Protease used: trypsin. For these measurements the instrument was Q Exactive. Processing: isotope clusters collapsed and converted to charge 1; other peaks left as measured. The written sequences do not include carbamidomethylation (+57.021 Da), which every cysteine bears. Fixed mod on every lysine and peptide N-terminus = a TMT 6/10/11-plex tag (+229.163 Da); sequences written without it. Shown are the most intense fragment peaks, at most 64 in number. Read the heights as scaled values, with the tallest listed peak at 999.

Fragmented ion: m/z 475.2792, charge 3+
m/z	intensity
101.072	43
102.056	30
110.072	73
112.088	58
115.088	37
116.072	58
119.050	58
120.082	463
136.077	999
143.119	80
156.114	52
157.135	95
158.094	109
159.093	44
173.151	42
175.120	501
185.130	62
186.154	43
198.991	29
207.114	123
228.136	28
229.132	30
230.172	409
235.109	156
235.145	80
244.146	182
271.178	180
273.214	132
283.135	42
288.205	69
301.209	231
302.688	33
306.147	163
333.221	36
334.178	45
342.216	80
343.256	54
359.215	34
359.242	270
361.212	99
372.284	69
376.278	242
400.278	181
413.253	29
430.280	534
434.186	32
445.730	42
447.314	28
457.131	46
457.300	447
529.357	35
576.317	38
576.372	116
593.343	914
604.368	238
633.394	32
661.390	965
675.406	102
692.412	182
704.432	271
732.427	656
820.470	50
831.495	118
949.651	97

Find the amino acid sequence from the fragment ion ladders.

From precursor m/z 475.2792 and charge 3+, the neutral mass comes to 1422.816 Da.

y series, C-terminal end first, starting from the mass of water plus a proton (19.018):
y1 175.120: +156.102 = R
y2 288.205: +113.085 = L/I
y3 359.242: +71.037 = A
y4 430.280: +71.038 = A
y5 593.343: +163.063 = Y
y6 692.412: +99.069 = V
y(n) 820.470: +128.058 = tentatively Q, or A + G, order unknown
Beyond the last y ion, up to the whole peptide (MH+): 603.35 = an unassigned stretch

Stepping through the b ions from the N-terminus, beginning from a proton (1.007):
b1 301.209: +300.202 = A with the terminal +229.16
b2 400.278: +99.069 = V
b3 457.300: +57.022 = G
b4 604.368: +147.068 = F
b5 661.390: +57.022 = G
b6 732.427: +71.037 = A
b7 831.495: +99.068 = V

We match the spectrum to AVGFGAVYAAIR, calculated mass 1422.819 Da. The mass differences alone cannot distinguish L from I.

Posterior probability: 0.99
Interpreted peaks: 112.088 -> Imm-R-NH3 | 120.082 -> Imm-F | 136.077 -> Imm-Y | 157.135 -> int. AI-CO | 158.094 -> y1-NH3 | 175.120 -> y1 | 185.130 -> int. AI | 207.114 -> int. YA-CO | 228.136 -> int. GAV | 230.172 -> whole tag | 235.109 -> int. YA | 271.178 -> y2-NH3 | 273.214 -> a1 | 288.205 -> y2 | 301.209 -> b1 | 306.147 -> int. YAA | 334.178 -> int. AVY | 342.216 -> y3-NH3 | 359.242 -> y3 | 372.284 -> a2 | 400.278 -> b2 | 413.253 -> y4-NH3 | 430.280 -> y4 | 457.300 -> b3 | 576.317 -> y5-NH3 | 576.372 -> a4 | 593.343 -> y5 | 604.368 -> b4 | 633.394 -> a5 | 661.390 -> b5 | 692.412 -> y6 | 704.432 -> a6 | 732.427 -> b6 | 820.470 -> y8 | 831.495 -> b7